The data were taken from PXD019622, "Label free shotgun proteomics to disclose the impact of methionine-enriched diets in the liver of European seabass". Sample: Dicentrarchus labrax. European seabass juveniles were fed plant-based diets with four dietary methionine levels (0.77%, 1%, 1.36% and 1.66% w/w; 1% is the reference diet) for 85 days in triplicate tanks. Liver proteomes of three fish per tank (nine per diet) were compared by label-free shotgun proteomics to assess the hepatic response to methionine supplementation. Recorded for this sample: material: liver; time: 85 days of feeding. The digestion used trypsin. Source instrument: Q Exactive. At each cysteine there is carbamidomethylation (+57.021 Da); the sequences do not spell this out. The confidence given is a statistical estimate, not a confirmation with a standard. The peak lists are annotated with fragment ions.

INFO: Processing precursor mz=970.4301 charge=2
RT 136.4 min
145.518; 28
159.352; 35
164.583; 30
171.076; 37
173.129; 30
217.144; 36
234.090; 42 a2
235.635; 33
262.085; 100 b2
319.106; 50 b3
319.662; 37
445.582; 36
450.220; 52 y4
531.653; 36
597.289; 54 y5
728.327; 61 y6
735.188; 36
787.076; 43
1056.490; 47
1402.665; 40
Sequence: TCGFDFSGNIIMFSTDK
How sure: 90%
Alternative assignments: none in contention
Mods: only the fixed ones
Precursor error: -1.8 ppm
Matched intensity: 42%
Protein's organism: Dicentrarchus labrax
Stretches of unproven order: T1-C2, F4-I11, S14-K17